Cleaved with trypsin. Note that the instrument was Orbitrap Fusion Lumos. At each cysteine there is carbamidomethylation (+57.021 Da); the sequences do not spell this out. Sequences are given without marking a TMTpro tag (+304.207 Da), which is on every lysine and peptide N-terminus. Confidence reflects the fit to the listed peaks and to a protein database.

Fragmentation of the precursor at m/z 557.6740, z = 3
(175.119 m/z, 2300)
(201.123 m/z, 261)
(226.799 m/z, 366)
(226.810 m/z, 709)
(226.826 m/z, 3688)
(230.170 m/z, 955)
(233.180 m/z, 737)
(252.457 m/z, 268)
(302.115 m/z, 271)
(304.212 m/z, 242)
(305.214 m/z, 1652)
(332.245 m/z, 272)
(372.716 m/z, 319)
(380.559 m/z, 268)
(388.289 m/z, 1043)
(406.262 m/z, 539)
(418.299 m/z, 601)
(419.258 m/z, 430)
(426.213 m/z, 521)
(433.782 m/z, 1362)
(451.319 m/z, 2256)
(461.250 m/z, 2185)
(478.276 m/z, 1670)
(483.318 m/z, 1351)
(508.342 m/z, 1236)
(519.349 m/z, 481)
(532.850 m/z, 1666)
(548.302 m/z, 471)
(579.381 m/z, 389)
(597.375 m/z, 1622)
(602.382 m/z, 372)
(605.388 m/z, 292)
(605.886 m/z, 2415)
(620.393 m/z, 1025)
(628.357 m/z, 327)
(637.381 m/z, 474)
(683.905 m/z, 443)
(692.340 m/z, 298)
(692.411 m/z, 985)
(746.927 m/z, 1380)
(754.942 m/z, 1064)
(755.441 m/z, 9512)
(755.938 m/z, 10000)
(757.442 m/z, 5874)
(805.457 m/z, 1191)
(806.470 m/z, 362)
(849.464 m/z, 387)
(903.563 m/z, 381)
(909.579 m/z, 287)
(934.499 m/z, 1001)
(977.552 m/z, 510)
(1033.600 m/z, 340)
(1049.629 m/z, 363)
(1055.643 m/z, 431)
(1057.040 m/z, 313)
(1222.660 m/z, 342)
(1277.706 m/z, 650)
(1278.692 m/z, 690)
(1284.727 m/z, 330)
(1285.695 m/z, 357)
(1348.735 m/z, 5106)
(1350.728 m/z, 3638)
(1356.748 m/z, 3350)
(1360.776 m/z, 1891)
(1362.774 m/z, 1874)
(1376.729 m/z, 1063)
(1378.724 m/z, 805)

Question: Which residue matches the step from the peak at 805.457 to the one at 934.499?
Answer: The spacing comes out at 129.042. That corresponds to glutamate (E), residue mass 129.043.

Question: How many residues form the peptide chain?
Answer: It has 8 residues.

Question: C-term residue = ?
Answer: R = arginine.

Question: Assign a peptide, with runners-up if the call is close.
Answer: KEVVEW[Trp->Kynurenin]LR
How sure: highly likely, 90%

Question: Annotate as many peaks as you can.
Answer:
y1: 175.119
y3: 478.276
y6: 805.457
y7: 934.499
b2^2: 433.782
b3^2: 483.318
b4^2: 532.850
b5^2: 597.375
b6^2: 692.411
y3-NH3: 461.250
whole tag: 305.214

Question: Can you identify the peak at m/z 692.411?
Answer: m/z 692.411, ion b6^2, the first 6 residues (KEVVEW), charge 2+.